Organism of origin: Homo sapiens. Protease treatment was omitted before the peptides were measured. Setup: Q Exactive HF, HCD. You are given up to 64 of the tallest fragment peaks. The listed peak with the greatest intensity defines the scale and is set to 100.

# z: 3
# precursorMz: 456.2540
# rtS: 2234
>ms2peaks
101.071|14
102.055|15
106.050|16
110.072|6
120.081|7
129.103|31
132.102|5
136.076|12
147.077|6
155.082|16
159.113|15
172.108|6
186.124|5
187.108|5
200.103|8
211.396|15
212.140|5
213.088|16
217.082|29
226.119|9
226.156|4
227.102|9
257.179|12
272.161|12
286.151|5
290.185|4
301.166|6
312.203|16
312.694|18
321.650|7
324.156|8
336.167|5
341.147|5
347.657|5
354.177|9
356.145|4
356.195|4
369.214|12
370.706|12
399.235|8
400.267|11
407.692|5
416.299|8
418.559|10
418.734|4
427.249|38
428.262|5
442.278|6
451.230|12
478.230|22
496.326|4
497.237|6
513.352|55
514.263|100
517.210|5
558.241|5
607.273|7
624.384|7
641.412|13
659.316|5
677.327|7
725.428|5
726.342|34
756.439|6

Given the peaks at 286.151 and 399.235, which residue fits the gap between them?
The distance between the peaks is 113.084, which fits the residue mass of leucine or isoleucine (L/I), 113.084.

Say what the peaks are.
132.102	y1 +L
416.299	y3 +KR
513.352	y4 +P
257.179	y4++
641.412	y5 +Q
756.439	y6 +D
427.249	y7++ +P
286.151	b2 +RE
399.235	b3 +I
514.263	b4 +D
726.342	b6 +PD
496.326	y4-NH3
624.384	y5-NH3
312.694	y5-NH3++
418.734	y7-NH3++
497.237	b4-NH3
213.088	int DP
226.119	int QP
226.156	int PK
341.147	int PDQ
101.071	immonium Q
102.055	immonium E

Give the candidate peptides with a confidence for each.
REIDPDQPKRL, probability 0.99

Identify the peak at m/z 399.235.
The m/z 399.235 peak is b3, meaning the first 3 residues (REI), charge 1+.